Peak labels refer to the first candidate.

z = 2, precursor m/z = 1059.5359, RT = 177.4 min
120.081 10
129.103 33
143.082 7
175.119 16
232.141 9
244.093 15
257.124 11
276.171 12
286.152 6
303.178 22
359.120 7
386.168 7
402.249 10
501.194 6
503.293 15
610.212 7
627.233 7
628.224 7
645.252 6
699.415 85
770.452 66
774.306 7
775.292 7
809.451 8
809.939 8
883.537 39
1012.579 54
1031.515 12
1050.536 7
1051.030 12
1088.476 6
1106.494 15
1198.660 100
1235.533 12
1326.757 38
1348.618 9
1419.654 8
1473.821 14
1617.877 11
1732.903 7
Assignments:
Imm-F: 120.081
b2: 143.082
y1: 175.119
y2: 232.141
internal NE: 244.093
b3: 257.124
internal FK: 276.171
y3-NH3: 286.152
y3: 303.178
internal NED: 359.120
b4: 386.168
y4: 402.249
b5: 501.194
y5: 503.293
b7-H2O: 627.233
b7-NH3: 628.224
b7: 645.252
y7: 699.415
y8: 770.452
b8-H2O: 774.306
b8-NH3: 775.292
y9: 883.537
y10: 1012.579
parent-H2O++: 1050.536
parent-NH3++: 1051.030
b10-H2O: 1088.476
b10: 1106.494
y11: 1198.660
b11: 1235.533
y12: 1326.757
b12: 1348.618
b13: 1419.654
y13: 1473.821
y15: 1617.877
y16: 1732.903
Likeliest peptide: AANEDGSFKWEIAPVTVAGR
Confidence: almost certain, 99%
Elemental formula: C94H144N26O30 | Intensity explained: 91% | Protein match: Acetyl-CoA acetyltransferase (BB4947, A0A0H3LYK1) | Residues: 190-209 | Organism: Bordetella bronchiseptica

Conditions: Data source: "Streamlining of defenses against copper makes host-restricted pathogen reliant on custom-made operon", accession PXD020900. The sample originates from Bordetella bronchiseptica. Experimental condition: material: cells; medium: Stainer-Scholte medium. Digest: trypsin. The mass spectrometer used for acquisition was Q Exactive.